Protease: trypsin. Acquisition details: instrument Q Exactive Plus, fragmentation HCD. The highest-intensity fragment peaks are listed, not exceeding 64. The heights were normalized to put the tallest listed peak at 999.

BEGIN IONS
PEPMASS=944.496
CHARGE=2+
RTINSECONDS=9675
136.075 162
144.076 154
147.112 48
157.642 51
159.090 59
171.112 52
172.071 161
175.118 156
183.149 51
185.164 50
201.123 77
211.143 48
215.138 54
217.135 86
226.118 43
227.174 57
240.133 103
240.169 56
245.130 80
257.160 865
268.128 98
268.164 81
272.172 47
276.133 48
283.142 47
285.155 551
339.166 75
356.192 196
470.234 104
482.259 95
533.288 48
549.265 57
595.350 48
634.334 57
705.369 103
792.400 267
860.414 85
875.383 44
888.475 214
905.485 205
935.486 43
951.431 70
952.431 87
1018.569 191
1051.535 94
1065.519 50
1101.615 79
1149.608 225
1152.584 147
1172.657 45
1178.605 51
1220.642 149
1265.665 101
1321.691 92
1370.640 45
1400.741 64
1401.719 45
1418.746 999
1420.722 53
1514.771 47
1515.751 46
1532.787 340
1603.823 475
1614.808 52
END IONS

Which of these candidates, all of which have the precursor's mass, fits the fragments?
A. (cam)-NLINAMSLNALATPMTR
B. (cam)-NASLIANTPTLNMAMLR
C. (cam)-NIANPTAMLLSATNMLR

Answer: C ((cam)-NIANPTAMLLSATNMLR).

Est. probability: 85%
Explained peaks: y1+ 175.118; y4+ 533.288; y5+ 634.334; y6+ 705.369; y7+ 792.400; y8+ 905.485; y9+ 1018.569; y10+ 1149.608; y11+ 1220.642; y12+ 1321.691; y13+ 1418.746; y14+ 1532.787; y15+ 1603.823; b1+ 172.071; b2+ 285.155; b3+ 356.192; b4+ 470.234; y13-H2O+ 1400.741; y13-NH3+ 1401.719; y14-H2O+ 1514.771; y14-NH3+ 1515.751; b2-NH3+ 268.128; b3-NH3+ 339.166; a1+ 144.076; a2+ 257.160; p-H2O++ 935.486; internal-LS 201.123; internal-ML-CO 217.135; internal-LL 227.174; internal-ML 245.130; internal-ANP 283.142